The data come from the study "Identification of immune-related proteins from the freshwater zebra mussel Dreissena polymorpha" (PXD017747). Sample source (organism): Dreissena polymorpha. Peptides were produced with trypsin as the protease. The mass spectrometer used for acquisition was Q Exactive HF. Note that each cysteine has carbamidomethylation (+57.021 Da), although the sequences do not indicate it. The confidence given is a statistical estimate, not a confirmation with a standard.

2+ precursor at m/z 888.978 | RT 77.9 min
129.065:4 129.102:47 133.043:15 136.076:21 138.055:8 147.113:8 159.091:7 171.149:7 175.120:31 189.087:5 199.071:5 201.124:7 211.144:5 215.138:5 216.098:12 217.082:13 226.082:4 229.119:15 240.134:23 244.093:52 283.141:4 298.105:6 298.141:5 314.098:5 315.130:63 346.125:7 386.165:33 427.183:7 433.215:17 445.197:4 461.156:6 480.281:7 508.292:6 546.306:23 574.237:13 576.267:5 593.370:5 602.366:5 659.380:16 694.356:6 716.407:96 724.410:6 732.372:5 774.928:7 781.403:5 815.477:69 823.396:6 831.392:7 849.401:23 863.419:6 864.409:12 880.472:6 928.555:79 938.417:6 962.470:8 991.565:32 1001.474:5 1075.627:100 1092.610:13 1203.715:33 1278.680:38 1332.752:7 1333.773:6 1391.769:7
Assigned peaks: 175.120 is y1 +R | 433.215 is y4 +GSN | 546.306 is y5 +L | 659.380 is y6 +I | 716.407 is y7 +G | 815.477 is y8 +V | 928.555 is y9 +L | 1075.627 is y10 +F | 1203.715 is y11 +K | 602.366 is y11(2+) | 1332.752 is y12 +E | 774.928 is y14(2+) +SQ[Deamidated] | 229.119 is b2 +LD | 445.197 is b4 +SQ[Deamidated] | 574.237 is b5 +E | 849.401 is b7 +KF | 962.470 is b8 +L | 593.370 is y11-H2O(2+) | 298.141 is b3-H2O | 427.183 is b4-H2O | 831.392 is b7-H2O | 201.124 is a2 | 880.472 is prec-NH3(2+) | 189.087 is int SQ[Deamidated]-CO | 199.071 is int SQ[Deamidated]-H2O | 217.082 is int SQ[Deamidated] | 346.125 is int SQ[Deamidated]E | 461.156 is int DSQ[Deamidated]E
Putative peptide: LDSQ[Deamidated]EKFLVGILGSNR
Match probability: 0.99
Modifications: deamidation on Q4 | Source protein: NTR domain-containing protein (DPMN_172131, A0A9D4E2J1) | Protein positions: 35-50 | Measured neutral mass: 1775.941 Da